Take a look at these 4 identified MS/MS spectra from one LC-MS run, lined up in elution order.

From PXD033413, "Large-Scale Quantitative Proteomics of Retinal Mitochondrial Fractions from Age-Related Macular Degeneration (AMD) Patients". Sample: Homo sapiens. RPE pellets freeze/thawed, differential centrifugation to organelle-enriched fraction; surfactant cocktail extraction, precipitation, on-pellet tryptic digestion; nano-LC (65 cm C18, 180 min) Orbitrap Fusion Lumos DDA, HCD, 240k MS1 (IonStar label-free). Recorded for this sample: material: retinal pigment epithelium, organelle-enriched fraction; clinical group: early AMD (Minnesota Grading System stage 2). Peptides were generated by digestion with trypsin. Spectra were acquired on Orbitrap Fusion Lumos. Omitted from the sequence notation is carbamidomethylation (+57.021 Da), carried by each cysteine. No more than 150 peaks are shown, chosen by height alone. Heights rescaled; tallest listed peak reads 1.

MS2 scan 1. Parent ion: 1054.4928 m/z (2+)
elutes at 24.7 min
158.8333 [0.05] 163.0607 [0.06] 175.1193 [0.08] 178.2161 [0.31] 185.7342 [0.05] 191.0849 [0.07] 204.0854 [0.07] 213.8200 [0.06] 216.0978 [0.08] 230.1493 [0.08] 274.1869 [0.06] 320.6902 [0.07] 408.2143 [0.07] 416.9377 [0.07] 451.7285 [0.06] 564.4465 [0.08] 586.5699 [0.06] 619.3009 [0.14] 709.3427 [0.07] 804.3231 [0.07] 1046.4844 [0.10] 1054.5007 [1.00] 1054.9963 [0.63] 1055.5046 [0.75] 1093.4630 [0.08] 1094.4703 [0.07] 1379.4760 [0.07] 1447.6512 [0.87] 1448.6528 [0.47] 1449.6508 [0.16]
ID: SMVNTKPEKTEEDSEEVR
P(correct): 0.90
Calculated monoisotopic mass: 2106.9739 Da
Protein's organism: Homo sapiens
Neutral mass: 2106.971 Da
Peak identities:
y12: 1447.6512
y12 isotope: 1448.6528
y12 2nd isotope: 1449.6508
y5: 619.3009
NT internal: 216.0978
TK internal: 230.1493
y1: 175.1193
y9: 1093.4630
y9 isotope: 1094.4703
a2: 191.0849
y2: 274.1869

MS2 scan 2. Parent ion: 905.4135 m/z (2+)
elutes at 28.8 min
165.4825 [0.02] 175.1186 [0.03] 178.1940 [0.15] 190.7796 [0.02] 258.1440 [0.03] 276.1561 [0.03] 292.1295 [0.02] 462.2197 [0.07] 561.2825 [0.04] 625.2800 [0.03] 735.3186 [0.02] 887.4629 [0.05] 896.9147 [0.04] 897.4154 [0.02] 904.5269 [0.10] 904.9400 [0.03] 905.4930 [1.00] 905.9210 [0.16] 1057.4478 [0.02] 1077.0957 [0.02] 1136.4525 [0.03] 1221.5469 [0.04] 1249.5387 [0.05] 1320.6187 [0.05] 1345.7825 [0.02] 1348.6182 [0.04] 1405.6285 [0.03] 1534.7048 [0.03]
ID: YQGRDDEASNLVGEEK
P(correct): 0.90
Calculated monoisotopic mass: 1808.8177 Da
Protein's organism: Homo sapiens
Neutral mass: 1808.812 Da
Peak identities:
y4: 462.2197
a12: 1320.6187
b11: 1249.5387
precursor-NH3^2: 896.9147
b12: 1348.6182
y5: 561.2825
a11: 1221.5469
y2-H2O: 258.1440
b10: 1136.4525
b13: 1405.6285
b14: 1534.7048
y2: 276.1561
b11^2: 625.2800
precursor-NH3^2 isotope: 897.4154
b6: 735.3186
b2: 292.1295

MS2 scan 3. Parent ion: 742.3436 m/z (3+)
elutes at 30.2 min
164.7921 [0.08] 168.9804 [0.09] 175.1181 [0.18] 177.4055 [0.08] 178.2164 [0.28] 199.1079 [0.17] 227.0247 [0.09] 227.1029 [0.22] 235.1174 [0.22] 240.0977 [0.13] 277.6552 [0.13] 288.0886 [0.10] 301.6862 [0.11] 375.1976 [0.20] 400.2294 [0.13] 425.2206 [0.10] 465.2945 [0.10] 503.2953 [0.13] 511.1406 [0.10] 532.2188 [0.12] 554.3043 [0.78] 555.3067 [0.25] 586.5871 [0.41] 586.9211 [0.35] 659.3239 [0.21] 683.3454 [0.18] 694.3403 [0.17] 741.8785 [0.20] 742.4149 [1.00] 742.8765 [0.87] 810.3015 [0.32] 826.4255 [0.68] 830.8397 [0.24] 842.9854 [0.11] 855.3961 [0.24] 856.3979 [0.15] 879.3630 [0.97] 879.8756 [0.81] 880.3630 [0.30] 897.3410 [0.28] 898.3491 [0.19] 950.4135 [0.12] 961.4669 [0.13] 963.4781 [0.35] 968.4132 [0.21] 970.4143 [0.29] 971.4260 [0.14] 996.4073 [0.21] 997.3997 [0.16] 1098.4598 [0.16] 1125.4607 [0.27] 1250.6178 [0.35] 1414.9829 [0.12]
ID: KLPEPPDNEDEDEDVKAER
P(correct): 0.90
Calculated monoisotopic mass: 2224.0131 Da
Protein's organism: Homo sapiens
Neutral mass: 2224.009 Da
Peak identities:
y15^2: 879.3630
y14^2: 830.8397
y3: 375.1976
y1: 175.1181
y8: 961.4669
y4: 503.2953
y5^2: 301.6862

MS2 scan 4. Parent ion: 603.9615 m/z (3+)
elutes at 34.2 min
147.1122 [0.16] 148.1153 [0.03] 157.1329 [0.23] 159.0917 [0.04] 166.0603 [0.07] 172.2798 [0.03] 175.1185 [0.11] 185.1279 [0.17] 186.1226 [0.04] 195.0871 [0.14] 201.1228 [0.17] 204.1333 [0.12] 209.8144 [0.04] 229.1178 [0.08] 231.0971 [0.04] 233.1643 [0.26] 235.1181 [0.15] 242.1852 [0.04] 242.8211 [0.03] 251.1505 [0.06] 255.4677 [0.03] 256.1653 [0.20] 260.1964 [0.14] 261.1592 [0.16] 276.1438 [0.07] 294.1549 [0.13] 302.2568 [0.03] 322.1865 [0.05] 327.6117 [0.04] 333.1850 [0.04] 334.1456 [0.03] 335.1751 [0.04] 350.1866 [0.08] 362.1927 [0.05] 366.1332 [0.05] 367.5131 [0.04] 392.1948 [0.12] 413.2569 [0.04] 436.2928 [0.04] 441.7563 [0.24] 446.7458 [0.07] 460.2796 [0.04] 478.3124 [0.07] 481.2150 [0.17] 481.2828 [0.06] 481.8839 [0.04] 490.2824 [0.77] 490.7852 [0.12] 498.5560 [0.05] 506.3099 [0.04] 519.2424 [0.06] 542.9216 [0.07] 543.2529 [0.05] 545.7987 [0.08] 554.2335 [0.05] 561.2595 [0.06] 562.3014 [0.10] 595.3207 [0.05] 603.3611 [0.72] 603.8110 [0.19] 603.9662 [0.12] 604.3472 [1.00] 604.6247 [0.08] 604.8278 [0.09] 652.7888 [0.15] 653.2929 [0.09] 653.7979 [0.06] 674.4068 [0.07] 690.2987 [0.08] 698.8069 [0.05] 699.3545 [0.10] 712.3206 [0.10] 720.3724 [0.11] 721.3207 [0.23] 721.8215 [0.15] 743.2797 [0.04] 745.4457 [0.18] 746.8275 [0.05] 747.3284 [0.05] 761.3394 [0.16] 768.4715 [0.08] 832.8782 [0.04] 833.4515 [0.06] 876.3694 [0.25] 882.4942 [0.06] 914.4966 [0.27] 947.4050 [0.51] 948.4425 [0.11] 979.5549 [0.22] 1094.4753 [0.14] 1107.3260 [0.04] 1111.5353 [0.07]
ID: ALALHGTCTGEHGIGMGK
P(correct): 0.99
Calculated monoisotopic mass: 1808.8662 Da
Protein's organism: Homo sapiens
Neutral mass: 1808.863 Da
Peak identities:
a2: 157.1329
y14^2: 721.3207
b3: 256.1653
b2: 185.1279
y1: 147.1122
y14^2 isotope: 721.8215
y13^2: 652.7888
y2: 204.1333
precursor^3: 603.9662
y4: 392.1948
y7: 699.3545
y14-H2O^2: 712.3206
y6: 562.3014
y13^2 isotope: 653.2929
y7^2: 350.1866
b11: 1111.5353
a5: 478.3124
y13^2 2nd isotope: 653.7979
ALH internal: 322.1865
y3: 335.1751
y2-H2O: 186.1226
b5: 506.3099
y1 isotope: 148.1153
Likely also present: VEPHATIAEIK (2+), giving b2 229.1178, y2 260.1964, y4 460.2796, y6 674.4068, y7 745.4457, y9 979.5549